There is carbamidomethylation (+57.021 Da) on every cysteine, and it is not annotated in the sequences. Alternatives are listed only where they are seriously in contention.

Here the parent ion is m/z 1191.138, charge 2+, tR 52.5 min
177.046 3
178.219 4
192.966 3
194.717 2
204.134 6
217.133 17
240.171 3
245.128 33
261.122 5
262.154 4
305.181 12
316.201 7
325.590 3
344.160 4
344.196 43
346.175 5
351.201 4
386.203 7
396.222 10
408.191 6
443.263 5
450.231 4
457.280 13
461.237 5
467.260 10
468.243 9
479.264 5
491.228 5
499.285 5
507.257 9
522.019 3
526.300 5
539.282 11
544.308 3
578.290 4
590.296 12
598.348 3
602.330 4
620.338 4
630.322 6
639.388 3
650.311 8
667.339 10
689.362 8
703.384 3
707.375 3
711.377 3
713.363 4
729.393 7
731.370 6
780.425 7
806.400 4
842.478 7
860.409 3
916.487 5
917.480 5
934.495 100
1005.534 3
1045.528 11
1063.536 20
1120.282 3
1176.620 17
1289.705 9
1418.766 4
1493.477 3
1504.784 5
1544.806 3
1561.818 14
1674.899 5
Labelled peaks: y9 at 934.495, internal PFV at 344.196, internal PF at 245.128, y10 at 1063.536, y11 at 1176.620, internal PF-CO at 217.133, y15 at 1561.818, internal PFVI at 457.280, y3 at 305.181, b5-H2O at 590.296, y5 at 539.282, y10-H2O at 1045.528, internal PGIQ at 396.222, internal PGIQA at 467.260, y6 at 667.339, y12 at 1289.705, internal YPFV at 507.257, y4 at 468.243, b6-H2O at 689.362, y6-NH3 at 650.311, internal IGSQ at 386.203, y7 at 780.425, internal PGIQAY at 630.322, y2 at 204.134, internal YPF at 408.191, b3-H2O at 346.175, y16 at 1674.899, y14 at 1504.784, y9-H2O at 916.487, b4 at 461.237, internal YP at 261.122, y4-H2O at 450.231, b6 at 707.375
Suggested sequence: VTYPFVIGSQIIEPGIQAYTGK
Posterior probability: 0.99
Modified residues: none; Elemental formula: C112H173N25O32; Monoisotopic mass: 2380.2678 Da; Cleavages seen: 14 of 21; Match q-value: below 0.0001; Organism: Flavobacterium johnsoniae; Neutral mass: 2380.261 Da

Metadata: Sample source (organism): Flavobacterium johnsoniae UW101. The protein sample was treated with trypsin for digestion. Instrument: Orbitrap Fusion Lumos.